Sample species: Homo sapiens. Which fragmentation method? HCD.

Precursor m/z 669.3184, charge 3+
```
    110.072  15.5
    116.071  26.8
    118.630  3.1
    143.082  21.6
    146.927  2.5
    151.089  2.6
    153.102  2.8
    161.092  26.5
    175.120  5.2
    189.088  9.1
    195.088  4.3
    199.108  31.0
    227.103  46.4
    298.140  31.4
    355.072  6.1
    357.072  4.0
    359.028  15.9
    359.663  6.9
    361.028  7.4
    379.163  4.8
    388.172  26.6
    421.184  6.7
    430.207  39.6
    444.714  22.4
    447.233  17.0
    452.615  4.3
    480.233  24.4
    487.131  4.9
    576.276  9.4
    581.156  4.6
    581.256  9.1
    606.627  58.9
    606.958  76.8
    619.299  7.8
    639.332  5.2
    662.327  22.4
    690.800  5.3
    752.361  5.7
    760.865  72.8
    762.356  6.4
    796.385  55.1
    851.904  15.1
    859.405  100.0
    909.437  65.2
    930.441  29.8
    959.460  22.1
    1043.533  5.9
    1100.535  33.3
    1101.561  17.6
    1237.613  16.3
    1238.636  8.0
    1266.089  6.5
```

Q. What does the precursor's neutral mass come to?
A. By the relation M = (m/z − 1.00728) × 3, M is 2004.933 Da.

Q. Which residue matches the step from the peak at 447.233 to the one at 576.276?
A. Observed 129.043, residue mass 129.043, matched to glutamate (E).

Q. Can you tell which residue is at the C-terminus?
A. Arginine, written R.

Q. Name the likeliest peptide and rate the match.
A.
  STPEAPGEHGLAPWEQGSR, probability 99%

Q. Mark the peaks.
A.
- 175.120: y1
- 447.233: y4
- 576.276: y5
- 762.356: y6
- 859.405: y7
- 430.207: y7++
- 930.441: y8
- 1043.533: y9
- 1237.613: y11
- 760.865: y14++
- 796.385: y15++
- 909.437: y17++
- 606.627: y17+++
- 189.088: b2
- 752.361: y14-NH3++
- 851.904: y16-H2O++
- 161.092: a2
- 195.088: internal HG
- 199.108: internal TP
- 227.103: internal PE
- 298.140: internal PEA
- 421.184: internal PGEH
- 581.256: internal PEAPGE
- 110.072: H immonium
- 606.958: y17+++ isotope